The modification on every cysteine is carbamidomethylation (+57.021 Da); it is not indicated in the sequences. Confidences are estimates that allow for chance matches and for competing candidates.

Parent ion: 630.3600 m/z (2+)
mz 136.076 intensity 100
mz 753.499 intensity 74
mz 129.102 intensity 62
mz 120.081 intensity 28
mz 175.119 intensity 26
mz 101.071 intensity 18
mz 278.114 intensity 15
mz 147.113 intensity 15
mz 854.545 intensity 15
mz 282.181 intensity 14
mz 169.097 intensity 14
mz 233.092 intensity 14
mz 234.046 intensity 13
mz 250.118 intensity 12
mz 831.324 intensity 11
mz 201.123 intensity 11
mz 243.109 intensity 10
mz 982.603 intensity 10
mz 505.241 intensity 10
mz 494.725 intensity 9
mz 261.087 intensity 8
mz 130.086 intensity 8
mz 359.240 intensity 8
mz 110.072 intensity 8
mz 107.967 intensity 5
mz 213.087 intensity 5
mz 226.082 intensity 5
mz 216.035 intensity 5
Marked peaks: 175.12 [y1 +R], 359.24 [y3 +AL], 753.50 [y7], 854.55 [y8 +T], 982.60 [y9 +Q], 278.11 [b2 +YN], 261.09 [b2-NH3], 250.12 [a2], 169.10 [int PA], 243.11 [int NQ], 282.18 [int PAL], 101.07 [Q immonium], 136.08 [Y immonium]
Call: YNQTPALIALR (0.99)
Molecular formula: C57H94N16O16 | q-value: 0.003 | Measured neutral mass: 1258.705 Da

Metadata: This one is from Rattus norvegicus. Scent marks, urine or clitoral gland extracts diluted in 25 mM ammonium bicarbonate, in-solution trypsin digestion; nanoLC C18 (50 cm) 3-40% acetonitrile gradient, Q Exactive or Q Exactive HF, DDA top-10 HCD, label-free quantification. The peptides result from digestion with trypsin.